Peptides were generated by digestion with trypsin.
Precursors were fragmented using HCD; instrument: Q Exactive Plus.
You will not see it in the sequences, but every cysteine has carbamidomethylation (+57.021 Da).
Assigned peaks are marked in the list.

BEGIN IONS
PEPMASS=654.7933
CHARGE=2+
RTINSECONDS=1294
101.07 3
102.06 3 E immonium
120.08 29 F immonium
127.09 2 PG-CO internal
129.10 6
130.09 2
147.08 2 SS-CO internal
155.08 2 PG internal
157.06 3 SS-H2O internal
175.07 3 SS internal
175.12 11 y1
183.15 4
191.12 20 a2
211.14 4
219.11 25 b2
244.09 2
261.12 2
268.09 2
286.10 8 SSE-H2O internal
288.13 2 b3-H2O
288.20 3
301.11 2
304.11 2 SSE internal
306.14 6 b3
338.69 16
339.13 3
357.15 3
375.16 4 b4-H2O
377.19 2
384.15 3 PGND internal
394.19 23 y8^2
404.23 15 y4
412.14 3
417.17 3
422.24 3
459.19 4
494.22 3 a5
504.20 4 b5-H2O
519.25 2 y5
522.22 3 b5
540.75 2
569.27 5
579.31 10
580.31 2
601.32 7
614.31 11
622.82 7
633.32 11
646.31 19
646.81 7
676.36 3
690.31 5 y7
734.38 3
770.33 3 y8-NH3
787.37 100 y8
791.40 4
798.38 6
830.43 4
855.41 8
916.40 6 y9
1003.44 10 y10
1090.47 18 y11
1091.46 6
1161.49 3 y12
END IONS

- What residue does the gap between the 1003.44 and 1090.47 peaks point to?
  The gap amounts to 87.03; the matching residue is serine (S) at residue mass 87.03.

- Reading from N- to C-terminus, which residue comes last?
  That is arginine (R).

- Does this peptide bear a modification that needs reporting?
  None to report.

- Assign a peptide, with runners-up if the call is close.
  FASSEPGNDGTAR (99%)

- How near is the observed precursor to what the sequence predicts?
  The computed m/z is 654.7944; the error is therefore -1.6 ppm.

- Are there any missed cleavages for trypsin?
  Count: 0.

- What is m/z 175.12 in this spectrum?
  The peak at m/z 175.12 is y1: the last residue (R), charge 1+.